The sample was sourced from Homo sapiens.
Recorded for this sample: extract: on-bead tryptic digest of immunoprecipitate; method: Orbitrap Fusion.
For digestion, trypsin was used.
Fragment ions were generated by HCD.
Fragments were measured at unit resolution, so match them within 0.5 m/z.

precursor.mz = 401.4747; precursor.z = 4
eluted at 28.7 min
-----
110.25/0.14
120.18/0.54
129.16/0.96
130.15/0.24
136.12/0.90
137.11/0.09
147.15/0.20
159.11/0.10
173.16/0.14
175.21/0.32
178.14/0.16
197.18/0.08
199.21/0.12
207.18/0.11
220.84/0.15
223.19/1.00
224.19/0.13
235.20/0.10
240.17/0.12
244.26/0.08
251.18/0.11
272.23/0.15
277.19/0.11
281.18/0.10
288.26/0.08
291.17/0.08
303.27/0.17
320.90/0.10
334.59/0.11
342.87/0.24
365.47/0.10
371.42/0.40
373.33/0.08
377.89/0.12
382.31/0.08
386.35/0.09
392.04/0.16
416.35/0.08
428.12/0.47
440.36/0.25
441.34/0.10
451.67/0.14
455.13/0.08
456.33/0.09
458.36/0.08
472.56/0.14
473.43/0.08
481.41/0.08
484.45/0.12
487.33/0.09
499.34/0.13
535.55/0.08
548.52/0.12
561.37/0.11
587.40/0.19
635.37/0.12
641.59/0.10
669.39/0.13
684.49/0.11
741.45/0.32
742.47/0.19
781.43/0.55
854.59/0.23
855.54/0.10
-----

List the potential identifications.
SYAGEKILGPFHKR, probability 99%

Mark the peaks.
  175.21 y1
  303.27 y2
  440.36 y3
  220.84 y3²⁺
  587.40 y4
  684.49 y5
  342.87 y5²⁺
  741.45 y6
  371.42 y6²⁺
  854.59 y7
  484.45 y8²⁺
  548.52 y9²⁺
  641.59 y11²⁺
  251.18 b2
  223.19 a2
  428.12 y7²⁺ or y11³⁺
  110.25 Imm-H
  120.18 Imm-F
  136.12 Imm-Y
  441.34 y3 13C
  742.47 y6 13C
  855.54 y7 13C

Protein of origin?
Structural maintenance of chromosomes protein 4 (SMC4, Q9NTJ3), residues 94 to 107.

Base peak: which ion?
The identity of the m/z 223.19 peak is a2: the first 2 residues (SY), charge 1+, minus CO.

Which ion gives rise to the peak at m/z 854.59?
It is y7 at m/z 854.59: the last 7 residues (LGPFHKR), charge 1+.